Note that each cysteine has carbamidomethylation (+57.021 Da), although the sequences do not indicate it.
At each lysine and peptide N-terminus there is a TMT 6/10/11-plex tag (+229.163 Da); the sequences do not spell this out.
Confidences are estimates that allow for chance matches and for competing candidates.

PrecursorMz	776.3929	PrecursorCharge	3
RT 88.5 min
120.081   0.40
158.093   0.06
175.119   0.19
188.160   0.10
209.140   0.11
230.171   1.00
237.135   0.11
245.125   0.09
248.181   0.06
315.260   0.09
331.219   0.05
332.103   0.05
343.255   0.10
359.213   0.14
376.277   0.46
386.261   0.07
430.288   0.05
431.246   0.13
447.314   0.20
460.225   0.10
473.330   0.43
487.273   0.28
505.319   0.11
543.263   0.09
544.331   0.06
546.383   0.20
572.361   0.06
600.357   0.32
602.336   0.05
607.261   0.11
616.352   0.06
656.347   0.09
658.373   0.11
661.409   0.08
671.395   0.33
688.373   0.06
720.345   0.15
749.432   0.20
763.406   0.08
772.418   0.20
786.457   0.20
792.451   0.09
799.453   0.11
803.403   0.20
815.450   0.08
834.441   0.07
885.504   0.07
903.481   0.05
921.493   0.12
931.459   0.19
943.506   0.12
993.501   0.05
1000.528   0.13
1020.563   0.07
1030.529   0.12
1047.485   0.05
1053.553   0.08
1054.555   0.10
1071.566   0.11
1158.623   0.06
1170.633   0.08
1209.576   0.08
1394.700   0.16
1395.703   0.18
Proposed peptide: SNLNNIDFQM(ox)AAEEEK
Chance of being right: 99%
Competing matches: none
Modifications: oxidation on M10; Molecular formula: C93[13C]8H161N23[15N]2O35S; Intensity explained: 31%; Source protein: Adenylosuccinate lyase (Adsl, P54822); Protein's organism: Mus musculus; Neutral mass: 2326.157 Da; Residues the ladder does not order: S1-N2, F8-A11
Ions assigned: F immonium at 120.081 | whole tag at 230.171 | y1 at 376.277 | b2 at 431.246 | y2 at 505.319 | b3 at 544.331 | y3-H2O at 616.352 | b4 at 658.373 | y4 at 763.406 | b5 at 772.418 | y5 at 834.441 | b6 at 885.504 | b7 at 1000.528

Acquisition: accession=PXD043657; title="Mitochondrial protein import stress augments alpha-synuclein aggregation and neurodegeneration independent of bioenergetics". Source species: Mus musculus. Recorded for this sample: material: spinal cord, Triton X-100 insoluble fraction; extract: 0.5% Triton X-100 insoluble fraction. The digest was prepared with trypsin. Instrument = Orbitrap Fusion Lumos.